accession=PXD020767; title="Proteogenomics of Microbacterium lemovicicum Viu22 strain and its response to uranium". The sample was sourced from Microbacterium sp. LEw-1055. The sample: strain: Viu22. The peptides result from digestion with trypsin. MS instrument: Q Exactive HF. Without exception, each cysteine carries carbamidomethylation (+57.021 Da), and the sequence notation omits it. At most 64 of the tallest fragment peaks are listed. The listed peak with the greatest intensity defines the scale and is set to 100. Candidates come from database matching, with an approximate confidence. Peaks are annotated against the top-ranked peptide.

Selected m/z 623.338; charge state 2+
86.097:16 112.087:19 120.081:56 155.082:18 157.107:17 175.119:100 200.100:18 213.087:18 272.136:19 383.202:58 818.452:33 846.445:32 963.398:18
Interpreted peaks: y(1) +R at 175.119, b(2) +RD at 272.136, b(8) at 846.445, y(1)-H2O at 157.107, y(4)-NH3 at 383.202, a(8) at 818.452, PG internal at 155.082, immonium R-NH3 at 112.087, immonium F at 120.081
Hits:
#1 RDVVSAAFPGAR (strong, 90%)
Elemental formula: C54H88N18O16 | Matched intensity: 83% | Backbone bonds with an ion: 3 of 11 | Observed mass: 1244.661 Da